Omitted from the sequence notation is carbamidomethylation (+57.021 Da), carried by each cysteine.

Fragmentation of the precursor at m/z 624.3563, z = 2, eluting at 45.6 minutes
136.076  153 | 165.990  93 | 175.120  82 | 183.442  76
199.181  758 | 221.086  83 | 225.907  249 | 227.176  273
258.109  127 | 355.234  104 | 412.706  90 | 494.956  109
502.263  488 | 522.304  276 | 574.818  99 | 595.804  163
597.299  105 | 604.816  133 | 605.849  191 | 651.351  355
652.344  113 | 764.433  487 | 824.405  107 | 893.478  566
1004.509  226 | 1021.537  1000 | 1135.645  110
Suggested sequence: IIQELESIFR
Probability correct: 0.50
Could also be: IIQELESLFR, probability 0.50
Leucine and isoleucine cannot be told apart here.
Measured neutral mass: 1246.698 Da
Labelled peaks, taking the likeliest candidate:
136.076  153 [?] | 165.990  93 [?] | 175.120  82 [y1] | 183.442  76 [?]
199.181  758 [a2] | 221.086  83 [?] | 225.907  249 [?] | 227.176  273 [b2]
258.109  127 [internal QE] | 355.234  104 [b3] | 412.706  90 [?] | 494.956  109 [?]
502.263  488 [y8-H2O^2+] | 522.304  276 [y4] | 574.818  99 [?] | 595.804  163 [?]
597.299  105 [?] | 604.816  133 [?] | 605.849  191 [?] | 651.351  355 [y5]
652.344  113 [?] | 764.433  487 [y6] | 824.405  107 [?] | 893.478  566 [y7]
1004.509  226 [y8-NH3] | 1021.537  1000 [y8] | 1135.645  110 [?]

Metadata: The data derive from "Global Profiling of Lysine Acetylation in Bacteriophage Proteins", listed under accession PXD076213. The protease here was trypsin. Instrument used: Q Exactive HF. Fragmentation used: HCD.